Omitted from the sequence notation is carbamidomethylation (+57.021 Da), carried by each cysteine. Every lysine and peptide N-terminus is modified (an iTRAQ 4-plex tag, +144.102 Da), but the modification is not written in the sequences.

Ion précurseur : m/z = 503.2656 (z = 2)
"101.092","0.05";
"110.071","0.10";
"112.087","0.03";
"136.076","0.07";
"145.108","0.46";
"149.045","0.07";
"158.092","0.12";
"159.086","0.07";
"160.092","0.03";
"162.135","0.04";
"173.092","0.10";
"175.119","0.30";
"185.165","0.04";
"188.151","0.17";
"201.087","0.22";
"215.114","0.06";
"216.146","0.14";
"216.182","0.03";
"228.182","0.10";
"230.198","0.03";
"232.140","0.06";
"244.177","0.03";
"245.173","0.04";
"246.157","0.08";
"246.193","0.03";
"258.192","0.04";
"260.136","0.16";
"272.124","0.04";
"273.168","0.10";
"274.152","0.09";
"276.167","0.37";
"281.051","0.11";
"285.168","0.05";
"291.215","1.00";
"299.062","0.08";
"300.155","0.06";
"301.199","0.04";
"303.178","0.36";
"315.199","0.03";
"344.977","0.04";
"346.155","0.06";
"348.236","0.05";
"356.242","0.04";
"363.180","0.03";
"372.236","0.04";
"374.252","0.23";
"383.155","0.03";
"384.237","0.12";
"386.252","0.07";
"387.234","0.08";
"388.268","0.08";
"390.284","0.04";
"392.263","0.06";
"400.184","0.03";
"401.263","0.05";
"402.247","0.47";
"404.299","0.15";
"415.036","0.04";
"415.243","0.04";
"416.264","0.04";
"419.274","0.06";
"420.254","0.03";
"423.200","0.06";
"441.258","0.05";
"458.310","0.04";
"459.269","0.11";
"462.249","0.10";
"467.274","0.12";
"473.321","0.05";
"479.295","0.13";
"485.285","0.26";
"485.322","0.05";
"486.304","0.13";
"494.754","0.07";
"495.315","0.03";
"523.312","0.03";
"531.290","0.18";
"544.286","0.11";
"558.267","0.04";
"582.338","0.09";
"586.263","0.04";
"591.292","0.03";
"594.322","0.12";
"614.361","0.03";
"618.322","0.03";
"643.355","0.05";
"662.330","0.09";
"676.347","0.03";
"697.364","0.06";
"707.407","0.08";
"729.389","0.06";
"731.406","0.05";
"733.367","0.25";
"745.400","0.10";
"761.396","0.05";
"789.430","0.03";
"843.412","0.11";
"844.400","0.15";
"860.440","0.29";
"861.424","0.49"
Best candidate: QAAEVMGR (fairly high)
Modified residues: only the fixed ones
Precursor mass error: -2.8 ppm
Explained intensity: 19%
Bond coverage: 7 of 7
Source protein: Stalled ribosome sensor GCN1 (Gcn1, E9PVA8)
Position in protein: 1193-1200
Organism: Mus musculus
Fragment matches: 112.087 (imm R-NH3) | 145.108 (cleaved tag) | 158.092 (y1-NH3) | 175.119 (y1) | 215.114 (y2-NH3) | 232.140 (y2) | 245.173 (a1) | 273.168 (b1) | 346.155 (y3-NH3) | 363.180 (y3) | 415.243 (b3) | 462.249 (y4) | 494.754 (p-NH3 2+) | 544.286 (b4) | 591.292 (y5) | 643.355 (b5) | 662.330 (y6) | 733.367 (y7)

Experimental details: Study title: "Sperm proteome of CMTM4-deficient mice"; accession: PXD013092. The sample was sourced from Mus musculus. Conditions of this sample: material: sperm; itraq mix: Cmtm4 knockout and wild type. Protein digestion was performed with trypsin. Measurements were performed with Q Exactive as the instrument.